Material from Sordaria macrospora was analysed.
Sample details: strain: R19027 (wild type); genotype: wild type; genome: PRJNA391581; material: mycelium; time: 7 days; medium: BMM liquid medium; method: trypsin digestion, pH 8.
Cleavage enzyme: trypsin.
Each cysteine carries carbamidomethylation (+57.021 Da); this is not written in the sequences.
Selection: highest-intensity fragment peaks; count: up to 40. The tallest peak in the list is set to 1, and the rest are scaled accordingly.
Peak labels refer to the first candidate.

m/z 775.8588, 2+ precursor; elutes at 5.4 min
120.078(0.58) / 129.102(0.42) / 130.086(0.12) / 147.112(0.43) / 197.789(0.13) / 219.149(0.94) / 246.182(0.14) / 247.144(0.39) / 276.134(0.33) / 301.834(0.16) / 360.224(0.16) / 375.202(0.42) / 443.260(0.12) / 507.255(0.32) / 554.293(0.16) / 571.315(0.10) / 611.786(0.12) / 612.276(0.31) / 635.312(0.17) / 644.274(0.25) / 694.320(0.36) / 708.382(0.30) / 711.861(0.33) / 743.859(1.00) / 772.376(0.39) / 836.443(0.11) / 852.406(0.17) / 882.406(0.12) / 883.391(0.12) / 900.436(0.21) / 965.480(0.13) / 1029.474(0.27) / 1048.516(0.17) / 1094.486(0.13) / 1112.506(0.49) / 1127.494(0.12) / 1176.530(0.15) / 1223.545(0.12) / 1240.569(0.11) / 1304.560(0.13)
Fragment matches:
147.112	y1 +K
246.182	y2 +V
360.224	y3 +N
507.255	y4 +M[Oxidation]
635.312	y5 +Q
772.376	y6 +H
900.436	y7 +Q
1029.474	y8 +E
1176.530	y9 +M[Oxidation]
1304.560	y10 +Q
247.144	b2 +VF
375.202	b3 +Q
129.102	y1-H2O
130.086	y1-NH3
443.260	y4-CH4SO
571.315	y5-CH4SO
708.382	y6-CH4SO
965.480	y8-CH4SO
1112.506	y9-CH4SO
1240.569	y10-CH4SO
1127.494	b9-CH4SO
644.274	b10-H2O++
219.149	a2
743.859	precursor-CH4SO++
276.134	FQ internal
120.078	immonium F
Top candidate: VFQM[Oxidation]EQHQM[Oxidation]NVK, 99%
Modifications: oxidation on M4 and oxidation on M9
Formula: C65H103N19O21S2
Calculated monoisotopic mass: 1549.7017 Da
Matched intensity: 77%
Cleavages seen: 10 of 11
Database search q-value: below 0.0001
Taxon: Sordaria macrospora
Neutral mass: 1549.703 Da
Stretches of unproven order: V1-F2